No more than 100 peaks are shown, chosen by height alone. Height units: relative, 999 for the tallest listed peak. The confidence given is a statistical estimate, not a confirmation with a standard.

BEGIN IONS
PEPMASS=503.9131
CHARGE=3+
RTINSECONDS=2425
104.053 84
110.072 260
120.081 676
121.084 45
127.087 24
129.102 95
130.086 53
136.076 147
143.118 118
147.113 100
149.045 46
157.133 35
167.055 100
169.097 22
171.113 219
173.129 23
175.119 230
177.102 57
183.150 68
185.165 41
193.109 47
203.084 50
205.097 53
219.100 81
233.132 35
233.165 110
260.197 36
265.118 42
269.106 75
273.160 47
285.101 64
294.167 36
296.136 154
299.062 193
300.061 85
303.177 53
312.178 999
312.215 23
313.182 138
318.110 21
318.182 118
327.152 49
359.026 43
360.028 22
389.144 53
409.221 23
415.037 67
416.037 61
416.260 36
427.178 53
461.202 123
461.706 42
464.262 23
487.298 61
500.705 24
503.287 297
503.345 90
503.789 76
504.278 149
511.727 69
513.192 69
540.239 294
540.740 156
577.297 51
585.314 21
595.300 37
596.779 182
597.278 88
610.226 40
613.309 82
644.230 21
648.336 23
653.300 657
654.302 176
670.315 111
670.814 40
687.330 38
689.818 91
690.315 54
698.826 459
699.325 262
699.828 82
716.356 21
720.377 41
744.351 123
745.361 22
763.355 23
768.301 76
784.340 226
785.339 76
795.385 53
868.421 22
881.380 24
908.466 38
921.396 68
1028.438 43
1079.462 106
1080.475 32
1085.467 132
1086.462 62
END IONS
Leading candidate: IGFIGTHMPEDHR, confident, 99%
Mods: none
Molecular formula: C66H100N20O19S
Error: -1.3 ppm
Intensity explained: 65%
Species: Paracoccus denitrificans
Peak assignments:
y1 +R: 175.12
y2 +H: 312.18
y5 +PED: 653.30
y5 2+: 327.15
y6 +M: 784.34
y7 +H: 921.40
y7 2+: 461.20
y8 2+ +T: 511.73
y9 +G: 1079.46
y9 2+: 540.24
y10 2+ +I: 596.78
y11 2+ +F: 670.32
y12 2+ +G: 698.83
b2 +IG: 171.11
b3 +F: 318.18
y2-H2O: 294.17
y12-H2O 2+: 689.82
a2: 143.12
internal GF-CO: 177.10
internal GF: 205.10
internal HM: 269.11
internal GTH: 296.14
internal IGTH: 409.22
internal GTHM: 427.18
M immonium: 104.05
H immonium: 110.07
F immonium: 120.08
F immonium M+1: 121.08
y2 M+1: 313.18
y7 2+ M+1: 461.71
y9 2+ M+1: 540.74
y10 2+ M+1: 597.28
y5 M+1: 654.30
y11 2+ M+1: 670.81
y12-H2O 2+ M+1: 690.32
y12 2+ M+1: 699.33
y12 2+ M+2: 699.83
y6 M+1: 785.34
y9 M+1: 1080.48

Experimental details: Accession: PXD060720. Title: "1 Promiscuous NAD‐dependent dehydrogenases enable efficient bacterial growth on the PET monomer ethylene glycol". Species of origin: Paracoccus denitrificans SD1. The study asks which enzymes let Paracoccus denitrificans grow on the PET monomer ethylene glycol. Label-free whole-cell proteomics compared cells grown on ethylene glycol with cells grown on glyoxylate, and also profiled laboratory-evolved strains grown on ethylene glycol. Sample conditions: material: cells. The sample was digested using trypsin. Spectra were acquired by HCD fragmentation; the instrument was Orbitrap Exploris 480.